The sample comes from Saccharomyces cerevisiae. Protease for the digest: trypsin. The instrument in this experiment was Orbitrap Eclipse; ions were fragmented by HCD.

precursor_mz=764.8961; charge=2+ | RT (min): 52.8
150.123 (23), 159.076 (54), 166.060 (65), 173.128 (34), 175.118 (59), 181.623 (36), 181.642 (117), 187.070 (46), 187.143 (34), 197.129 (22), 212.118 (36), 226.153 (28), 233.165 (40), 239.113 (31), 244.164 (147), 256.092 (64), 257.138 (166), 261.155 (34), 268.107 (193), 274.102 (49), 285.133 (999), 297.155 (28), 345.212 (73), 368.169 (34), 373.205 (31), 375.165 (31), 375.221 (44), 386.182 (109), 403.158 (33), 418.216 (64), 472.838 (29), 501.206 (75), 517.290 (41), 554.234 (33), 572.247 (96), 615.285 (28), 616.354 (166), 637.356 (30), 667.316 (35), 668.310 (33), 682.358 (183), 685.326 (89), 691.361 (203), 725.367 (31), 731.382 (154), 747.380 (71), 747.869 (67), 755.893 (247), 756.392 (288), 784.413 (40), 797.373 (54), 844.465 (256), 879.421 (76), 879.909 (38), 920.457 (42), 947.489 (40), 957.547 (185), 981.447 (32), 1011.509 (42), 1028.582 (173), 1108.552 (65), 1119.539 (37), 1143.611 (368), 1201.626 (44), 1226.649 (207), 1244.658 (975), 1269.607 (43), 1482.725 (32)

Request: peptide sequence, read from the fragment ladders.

Taking the precursor at m/z 764.8961 with its charge of 2+, we get a neutral mass of 1527.778 Da.

y fragments, read from the C-terminus, starting with one water and one proton (19.018):
y1 175.118: +156.100 = R
y3 418.216: +243.098 = maybe D + Q, or E + N, or G + W; order not shown
y4 517.290: +99.074 = V
y5 616.354: +99.064 = V
y6 731.382: +115.028 = D
y7 844.465: +113.083 = L/I
y8 957.547: +113.082 = L/I
y9 1028.582: +71.035 = A
y10 1143.611: +115.029 = D
y11 1244.658: +101.047 = T
Between the last y ion and the whole peptide (MH+): 284.13 = maybe F + H; order not shown

With a proton (1.007) as the starting point, the b ladder from the N-terminus reads:
b2 285.133: +284.126 = maybe F + H; order not shown
b3 386.182: +101.049 = T
b4 501.206: +115.024 = D
b5 572.247: +71.041 = A
b6 685.326: +113.079 = L/I

Together the steps give {284.126}TDALLDVV{243.098}R, with each open stretch written as its mass. Mass does not tell L from I, so L stands for either.

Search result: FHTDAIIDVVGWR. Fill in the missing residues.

The gap of 284.126 is FH, calculated 284.127.
The gap of 243.098 is GW, calculated 243.101.
The peptide's calculated mass is 1527.783 Da.

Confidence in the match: confident, 99%
Interpreted peaks:
285.133	b2
1244.658	y11
1143.611	y10
756.392	precursor-H2O++ isotope
844.465	y7
755.893	precursor-H2O++
1226.649	y11-H2O
691.361	y12++
957.547	y8
682.358	y12-H2O++
1028.582	y9
257.138	a2
616.354	y5
731.382	y6
386.182	b3
572.247	b5
685.326	b6
501.206	b4
418.216	y3
175.118	y1
159.076	DA-CO internal
187.070	DA internal
517.290	y4
667.316	b6-H2O
368.169	b3-H2O
554.234	b5-H2O
239.113	HT internal